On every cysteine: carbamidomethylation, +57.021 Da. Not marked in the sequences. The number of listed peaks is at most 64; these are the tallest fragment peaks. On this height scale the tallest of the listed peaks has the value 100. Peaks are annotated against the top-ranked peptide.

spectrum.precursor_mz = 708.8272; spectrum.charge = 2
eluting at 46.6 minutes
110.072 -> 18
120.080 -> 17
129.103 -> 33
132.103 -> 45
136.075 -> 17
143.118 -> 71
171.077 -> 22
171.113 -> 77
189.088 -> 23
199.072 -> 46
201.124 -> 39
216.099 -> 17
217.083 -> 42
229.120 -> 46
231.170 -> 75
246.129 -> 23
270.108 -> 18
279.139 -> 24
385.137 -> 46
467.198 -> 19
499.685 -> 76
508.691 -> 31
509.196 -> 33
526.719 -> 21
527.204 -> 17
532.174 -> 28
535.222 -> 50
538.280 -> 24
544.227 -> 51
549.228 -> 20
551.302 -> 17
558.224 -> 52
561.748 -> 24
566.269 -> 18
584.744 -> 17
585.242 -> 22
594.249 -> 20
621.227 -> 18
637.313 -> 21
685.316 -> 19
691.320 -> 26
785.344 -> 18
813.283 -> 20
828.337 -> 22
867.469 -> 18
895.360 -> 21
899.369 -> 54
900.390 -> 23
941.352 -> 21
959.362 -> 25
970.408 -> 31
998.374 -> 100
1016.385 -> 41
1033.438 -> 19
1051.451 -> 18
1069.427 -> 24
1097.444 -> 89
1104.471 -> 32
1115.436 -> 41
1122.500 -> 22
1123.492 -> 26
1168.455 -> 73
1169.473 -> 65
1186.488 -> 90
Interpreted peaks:
y1+ +L: 132.103
y2+ +V: 231.170
y9+: 867.469
b2+ +ES: 217.083
b9+: 959.362
b10+ +G: 1016.385
b10++: 508.691
b11+ +V: 1115.436
b11++: 558.224
b12+ +A: 1186.488
b2-H2O+: 199.072
b3-H2O+: 270.108
b4-H2O+: 385.137
b5-H2O+: 532.174
b8-H2O+: 813.283
b9-CH4SO+: 895.360
b9-H2O+: 941.352
b10-H2O+: 998.374
b10-H2O++: 499.685
b11-CH4SO+: 1051.451
b11-H2O+: 1097.444
b11-H2O++: 549.228
b12-H2O+: 1168.455
b12-NH3+: 1169.473
b12-H2O++: 584.744
b12-NH3++: 585.242
a2+: 189.088
internal VA-CO: 143.118
internal VA: 171.113
imm(H): 110.072
b10++ iso1: 509.196
Assignment: ESADM(ox)GSHQGVAVL, probability 99%
PTMs: oxidation on M5; Molecular formula: C57H93N17O23S; Calculated mass: 1415.6351 Da; Precursor mass error: +3.4 ppm; Share of listed intensity explained: 61%; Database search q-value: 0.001; Protein: 26S proteasome non-ATPase regulatory subunit 2 (psmd2, Q6PHK7); Position in protein: 631-644; Organism: Danio rerio; Neutral mass: 1415.640 Da

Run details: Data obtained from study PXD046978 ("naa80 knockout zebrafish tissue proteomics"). The sample comes from Danio rerio. Experimental condition: material: gut; genotype: wild type. Protease used: trypsin. Acquisition: HCD on Orbitrap Exploris 480.